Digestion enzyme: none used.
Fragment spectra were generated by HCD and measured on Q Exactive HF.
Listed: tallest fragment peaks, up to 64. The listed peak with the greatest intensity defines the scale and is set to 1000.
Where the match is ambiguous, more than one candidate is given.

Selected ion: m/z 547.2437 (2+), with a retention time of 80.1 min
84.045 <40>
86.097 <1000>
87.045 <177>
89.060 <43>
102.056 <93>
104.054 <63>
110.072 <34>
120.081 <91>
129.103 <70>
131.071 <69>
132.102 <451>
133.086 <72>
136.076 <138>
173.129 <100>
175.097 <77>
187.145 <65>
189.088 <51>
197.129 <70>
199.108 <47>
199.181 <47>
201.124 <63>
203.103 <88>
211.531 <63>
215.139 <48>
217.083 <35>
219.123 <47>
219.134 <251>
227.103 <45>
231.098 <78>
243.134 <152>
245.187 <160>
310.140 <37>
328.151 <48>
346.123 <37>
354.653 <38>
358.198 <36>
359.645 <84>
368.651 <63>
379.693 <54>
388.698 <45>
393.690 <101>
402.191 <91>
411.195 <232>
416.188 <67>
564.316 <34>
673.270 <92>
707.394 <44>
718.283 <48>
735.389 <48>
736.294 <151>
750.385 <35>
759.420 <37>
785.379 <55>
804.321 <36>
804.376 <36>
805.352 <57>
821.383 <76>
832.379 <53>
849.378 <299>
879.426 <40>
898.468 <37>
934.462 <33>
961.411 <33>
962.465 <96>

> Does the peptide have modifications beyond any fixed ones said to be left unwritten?
No, none.

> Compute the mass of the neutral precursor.
Subtract 1.00728 from the m/z and multiply the result by 2: 1092.473 Da.

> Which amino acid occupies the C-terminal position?
Leucine or isoleucine, symbol L/I.

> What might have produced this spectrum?
TEDPTEMASL (probable, 90%)

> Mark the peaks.
- 84.045: imm. E-18
- 86.097: imm. L/I
- 102.056: imm. E
- 104.054: imm. M
- 132.102: y1
- 201.124: y2-18
- 203.103: a2
- 219.134: y2
- 231.098: b2
- 310.140: internal PTE-18
- 328.151: internal PTE
- 346.123: b3
- 673.270: b6